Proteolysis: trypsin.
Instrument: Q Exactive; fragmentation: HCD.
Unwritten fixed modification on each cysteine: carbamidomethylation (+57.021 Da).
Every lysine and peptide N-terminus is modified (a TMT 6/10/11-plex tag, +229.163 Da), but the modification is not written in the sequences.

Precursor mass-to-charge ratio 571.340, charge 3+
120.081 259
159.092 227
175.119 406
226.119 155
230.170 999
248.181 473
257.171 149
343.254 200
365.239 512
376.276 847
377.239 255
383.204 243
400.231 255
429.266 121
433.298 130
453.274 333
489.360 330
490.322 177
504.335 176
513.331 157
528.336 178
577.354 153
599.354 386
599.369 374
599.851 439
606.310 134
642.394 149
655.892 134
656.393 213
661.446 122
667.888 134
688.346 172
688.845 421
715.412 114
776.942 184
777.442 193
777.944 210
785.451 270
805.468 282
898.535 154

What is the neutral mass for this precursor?
It comes to 1710.998 Da, via (m/z − 1.00728) × 3.

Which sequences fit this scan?
QAVAWLVAMHK
How sure: 0.99

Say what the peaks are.
W immonium at 159.09, whole tag at 230.17, y_2++ at 257.17, y_1 at 376.28, b_2 at 429.27, y_2 at 513.33, b_3 at 528.34, b_4 at 599.37, y_4 at 715.41, b_5 at 785.45, b_6 at 898.54

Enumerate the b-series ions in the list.
b2, b3, b4, b5 and b6.

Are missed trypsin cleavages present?
Missed cleavages: none.